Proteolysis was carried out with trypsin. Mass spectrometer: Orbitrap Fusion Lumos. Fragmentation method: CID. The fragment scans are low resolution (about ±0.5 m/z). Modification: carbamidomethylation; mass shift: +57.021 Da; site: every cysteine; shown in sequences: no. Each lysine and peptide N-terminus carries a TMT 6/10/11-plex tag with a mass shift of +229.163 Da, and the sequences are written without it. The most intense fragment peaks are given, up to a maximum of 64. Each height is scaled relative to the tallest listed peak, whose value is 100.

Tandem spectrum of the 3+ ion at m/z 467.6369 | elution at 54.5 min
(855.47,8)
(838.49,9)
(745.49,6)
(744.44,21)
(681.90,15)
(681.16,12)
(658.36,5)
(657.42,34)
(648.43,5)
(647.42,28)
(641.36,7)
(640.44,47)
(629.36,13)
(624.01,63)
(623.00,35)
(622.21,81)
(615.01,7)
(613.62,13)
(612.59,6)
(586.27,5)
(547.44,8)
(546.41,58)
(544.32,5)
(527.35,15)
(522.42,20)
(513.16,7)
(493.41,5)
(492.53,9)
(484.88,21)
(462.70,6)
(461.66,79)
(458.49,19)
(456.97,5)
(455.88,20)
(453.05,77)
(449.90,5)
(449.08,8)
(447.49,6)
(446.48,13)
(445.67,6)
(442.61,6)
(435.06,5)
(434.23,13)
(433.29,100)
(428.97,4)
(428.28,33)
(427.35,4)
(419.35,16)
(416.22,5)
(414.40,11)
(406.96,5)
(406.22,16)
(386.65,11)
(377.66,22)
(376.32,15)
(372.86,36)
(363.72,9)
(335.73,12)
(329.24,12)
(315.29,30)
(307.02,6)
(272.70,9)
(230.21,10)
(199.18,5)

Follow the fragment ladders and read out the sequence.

Precursor at m/z 467.6369 and 3+, hence neutral mass 1399.889 Da.

The y ladder begins at 19.018 (water plus a proton) and is read from the C-terminus:
y1 376.32: +357.30 = K(+229.16)
y2 433.29: +56.97 = G
y3 546.41: +113.12 = L/I
y4 647.42: +101.01 = T
y5 744.44: +97.02 = P
From the final y ion to the whole peptide (MH+): 656.46 = a stretch of undetermined residues

Reading the b ions from the N-terminus, with a proton (1.007) as the start:
b 544.32: +543.31 = possibly Q + W, after taking off the terminal +229.16 (order not shown)
b 657.42: +113.10 = L/I
b 855.47: +198.05 = possibly P + T, or V + V (order not shown)
Subtract the last b ion from the whole peptide (MH+, less water): 527.42 = a stretch of undetermined residues

What the steps support is [543.31 Da]LPTLGK; they leave the rest open. Mass does not tell L from I, so L stands for either.

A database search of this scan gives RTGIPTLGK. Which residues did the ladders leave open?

Gap 543.31 -> (tmt)-RTG (543.333)
Whole peptide: calculated 1399.892 Da, measured 1399.889.

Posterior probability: 0.99
Labelled peaks: y1 at 376.32, y2 at 433.29, y3 at 546.41, y4 at 647.42, y5 at 744.44, y5²⁺ at 372.86, b3 at 544.32, b3²⁺ at 272.70, b4 at 657.42, b4²⁺ at 329.24, b5²⁺ at 377.66, b6 at 855.47, b6²⁺ at 428.28, b7²⁺ at 484.88, y2-NH3 at 416.22, y5-H2O²⁺ at 363.72, b3-NH3 at 527.35, b6-NH3 at 838.49, b6-H2O²⁺ at 419.35, precursor-H2O³⁺ at 461.66, y2 13C at 434.23, y3 13C at 547.44, y4 13C at 648.43, b4 13C at 658.36, y5 13C at 745.49